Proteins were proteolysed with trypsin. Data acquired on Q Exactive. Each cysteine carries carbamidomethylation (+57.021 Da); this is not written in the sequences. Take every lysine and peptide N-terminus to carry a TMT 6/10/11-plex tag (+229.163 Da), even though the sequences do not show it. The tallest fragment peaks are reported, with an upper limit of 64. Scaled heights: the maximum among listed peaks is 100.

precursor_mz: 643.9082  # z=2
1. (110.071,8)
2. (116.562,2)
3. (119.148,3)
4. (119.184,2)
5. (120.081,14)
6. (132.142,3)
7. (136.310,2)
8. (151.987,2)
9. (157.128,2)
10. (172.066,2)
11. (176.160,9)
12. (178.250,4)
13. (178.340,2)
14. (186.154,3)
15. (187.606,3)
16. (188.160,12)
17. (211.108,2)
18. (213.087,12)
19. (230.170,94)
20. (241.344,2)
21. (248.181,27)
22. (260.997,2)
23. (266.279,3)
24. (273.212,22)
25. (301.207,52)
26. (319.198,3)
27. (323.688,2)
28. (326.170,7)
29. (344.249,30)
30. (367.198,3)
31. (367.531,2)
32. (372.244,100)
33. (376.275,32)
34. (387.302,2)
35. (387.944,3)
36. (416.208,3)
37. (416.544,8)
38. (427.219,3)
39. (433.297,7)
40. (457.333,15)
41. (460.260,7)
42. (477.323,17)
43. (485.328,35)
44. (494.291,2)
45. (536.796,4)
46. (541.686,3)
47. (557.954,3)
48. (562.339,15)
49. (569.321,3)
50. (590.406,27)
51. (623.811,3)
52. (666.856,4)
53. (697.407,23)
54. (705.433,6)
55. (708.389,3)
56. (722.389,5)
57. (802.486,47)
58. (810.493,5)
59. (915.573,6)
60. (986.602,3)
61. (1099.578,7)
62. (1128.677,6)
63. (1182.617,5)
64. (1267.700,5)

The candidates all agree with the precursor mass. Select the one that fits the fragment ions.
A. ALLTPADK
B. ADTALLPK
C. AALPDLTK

C (AALPDLTK).

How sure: 99%
Assigned peaks: 213.087 int(PD), 230.170 whole tag, 273.212 a1, 301.207 b1, 326.170 int(LPD), 344.249 a2, 372.244 b2, 376.275 y1, 427.219 int(PDLT), 457.333 a3, 477.323 y2, 485.328 b3, 590.406 y3, 697.407 b5, 705.433 y4, 802.486 y5, 810.493 b6, 915.573 y6, 986.602 y7